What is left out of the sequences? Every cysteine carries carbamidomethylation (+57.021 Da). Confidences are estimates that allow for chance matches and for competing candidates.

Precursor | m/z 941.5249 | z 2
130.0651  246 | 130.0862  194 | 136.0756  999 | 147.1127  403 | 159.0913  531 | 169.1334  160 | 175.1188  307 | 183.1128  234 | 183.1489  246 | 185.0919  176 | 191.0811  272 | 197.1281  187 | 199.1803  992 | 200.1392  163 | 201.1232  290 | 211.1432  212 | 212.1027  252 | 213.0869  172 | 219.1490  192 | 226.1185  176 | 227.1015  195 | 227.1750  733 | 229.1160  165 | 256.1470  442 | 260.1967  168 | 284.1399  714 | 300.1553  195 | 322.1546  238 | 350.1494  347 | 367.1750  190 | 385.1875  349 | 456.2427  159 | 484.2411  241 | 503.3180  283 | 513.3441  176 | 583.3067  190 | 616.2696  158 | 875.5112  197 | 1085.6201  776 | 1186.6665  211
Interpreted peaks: a2 (199.1803); y11 (1085.6201); b2 (227.1750); immonium W (159.0913); y1 (147.1127); int(PWT) (385.1875); y5 (503.3180); int(PESGL) (484.2411); y12 (1186.6665); int(LAD) (300.1553); y1-NH3 (130.0862); int(PWT-H2O) (367.1750); int(PESGLV) (583.3067); y2 (260.1967)
Plausible peptides:
  LLADPWTPESGLVTAALK (prob. 90%)
Molecular formula: C87H140N20O26
Theoretical neutral mass: 1881.0248 Da
Precursor error: +5.6 ppm
Bonds covered: 6 of 17
Observed mass: 1881.035 Da
Order taken from the database: A3-W6, P8-V13, T14-A16

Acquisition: The digest was prepared with trypsin. For these spectra the fragmentation method was HCD.